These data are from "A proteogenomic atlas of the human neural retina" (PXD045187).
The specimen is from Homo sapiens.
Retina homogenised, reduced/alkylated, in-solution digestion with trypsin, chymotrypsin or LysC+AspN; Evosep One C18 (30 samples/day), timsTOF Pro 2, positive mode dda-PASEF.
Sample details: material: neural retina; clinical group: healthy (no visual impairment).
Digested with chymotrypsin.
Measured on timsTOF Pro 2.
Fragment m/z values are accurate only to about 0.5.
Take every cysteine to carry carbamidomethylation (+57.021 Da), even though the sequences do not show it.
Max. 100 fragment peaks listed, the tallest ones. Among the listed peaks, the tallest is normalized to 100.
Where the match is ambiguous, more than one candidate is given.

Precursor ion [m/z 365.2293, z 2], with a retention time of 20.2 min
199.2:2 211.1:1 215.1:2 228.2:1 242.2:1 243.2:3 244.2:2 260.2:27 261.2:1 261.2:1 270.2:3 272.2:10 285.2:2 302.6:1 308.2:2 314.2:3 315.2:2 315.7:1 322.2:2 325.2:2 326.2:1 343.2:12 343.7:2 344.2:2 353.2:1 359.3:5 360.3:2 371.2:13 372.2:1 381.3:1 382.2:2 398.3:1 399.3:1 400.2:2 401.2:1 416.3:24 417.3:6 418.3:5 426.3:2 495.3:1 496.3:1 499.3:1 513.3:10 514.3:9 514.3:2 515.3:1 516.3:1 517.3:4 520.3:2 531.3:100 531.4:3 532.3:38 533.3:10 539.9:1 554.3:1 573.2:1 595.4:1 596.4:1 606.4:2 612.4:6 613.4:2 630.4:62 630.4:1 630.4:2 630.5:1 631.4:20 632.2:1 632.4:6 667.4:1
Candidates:
1. VVDGVKL: 99%
Modified residues: none
Elemental formula: C33H60N8O10
Precursor mass error: +1.1 ppm
Explained intensity: 61%
Bond coverage: 5 of 6
Stretches of unproven order: K6-L7
What each peak is: 243.2 -> y2-NH3; 260.2 -> y2; 314.2 -> b3; 343.2 -> a4; 359.3 -> y3; 360.3 -> y3 iso1; 371.2 -> b4; 372.2 -> b4 iso1; 416.3 -> y4; 417.3 -> y4 iso1; 513.3 -> y5-H2O; 531.3 -> y5; 612.4 -> y6-H2O; 630.4 -> y6